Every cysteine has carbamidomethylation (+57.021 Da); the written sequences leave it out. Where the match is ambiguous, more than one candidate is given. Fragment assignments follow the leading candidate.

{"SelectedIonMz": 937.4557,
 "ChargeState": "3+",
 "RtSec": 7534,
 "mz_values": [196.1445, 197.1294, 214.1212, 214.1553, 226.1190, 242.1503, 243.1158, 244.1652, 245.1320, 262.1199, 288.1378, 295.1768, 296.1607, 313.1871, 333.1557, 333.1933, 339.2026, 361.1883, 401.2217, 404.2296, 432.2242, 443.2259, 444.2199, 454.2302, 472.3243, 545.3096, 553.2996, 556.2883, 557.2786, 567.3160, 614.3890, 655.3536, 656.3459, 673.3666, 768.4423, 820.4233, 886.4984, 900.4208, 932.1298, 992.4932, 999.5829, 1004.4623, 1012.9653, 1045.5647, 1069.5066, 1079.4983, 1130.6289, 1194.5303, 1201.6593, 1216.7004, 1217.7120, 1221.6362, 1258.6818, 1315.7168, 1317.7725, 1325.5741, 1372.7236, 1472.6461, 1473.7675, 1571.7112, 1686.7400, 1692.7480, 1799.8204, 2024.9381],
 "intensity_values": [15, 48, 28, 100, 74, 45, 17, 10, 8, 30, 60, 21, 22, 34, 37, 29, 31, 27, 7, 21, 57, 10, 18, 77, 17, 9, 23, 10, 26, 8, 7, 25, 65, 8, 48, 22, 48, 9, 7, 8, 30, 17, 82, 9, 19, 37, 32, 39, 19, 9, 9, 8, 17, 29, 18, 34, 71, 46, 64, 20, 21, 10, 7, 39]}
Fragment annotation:
333.1933 → y2+
820.4233 → y6+
1079.4983 → y9+
1194.5303 → y10+
1325.5741 → y11+
1472.6461 → y12+
1571.7112 → y13+
1686.7400 → y14+
1799.8204 → y15+
900.4208 → y15++
2024.9381 → y17+
1012.9653 → y17++
1069.5066 → y18++
242.1503 → b2+
313.1871 → b3+
673.3666 → b6+
444.2199 → y3-H2O+
1004.4623 → y17-NH3++
295.1768 → b3-H2O+
296.1607 → b3-NH3+
443.2259 → b4-NH3+
556.2883 → b5-H2O+
557.2786 → b5-NH3+
655.3536 → b6-H2O+
656.3459 → b6-NH3+
768.4423 → b7-H2O+
214.1553 → a2+
214.1212 → NV internal
226.1190 → PQ internal
262.1199 → FN internal
333.1557 → AFN internal
339.2026 → IPQ internal
361.1883 → FNV internal
432.2242 → AFNV internal
454.2302 → PQID internal
553.2996 → PQIDV internal
Rank 1: QIAFNVIPQIDVFMDSGDTKEEWK
How sure: 90%
Elemental formula: C127H192N30O40S; Monoisotopic mass: 2809.3633 Da; Error: -6.4 ppm; Bonds covered: 13 of 23; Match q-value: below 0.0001; Protein's organism: Paracoccus denitrificans; Observed mass: 2809.345 Da; Residues whose order the peaks leave open: Q1-I2, F4-V6, P8-Q9, S16-D18, T19-E22, W23-K24
Likely interfering peptide: GVMLTGGGAMLGELDLALR/2 at m/z 937.50, with b3+ 288.1378, b4+ 401.2217, y4+ 472.3243, y8+ 886.4984, y9+ 999.5829, y10+ 1130.6289, y11+ 1201.6593, y12+ 1258.6818, y14+ 1372.7236

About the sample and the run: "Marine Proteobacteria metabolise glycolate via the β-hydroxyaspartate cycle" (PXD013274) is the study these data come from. Organism of origin: Paracoccus denitrificans PD1222. The sample: strain: PD1222; material: cells; time: mid-exponential phase; extract: SDS lysate, tryptic peptides (SP3). enzyme=trypsin. The spectra were recorded on Q Exactive.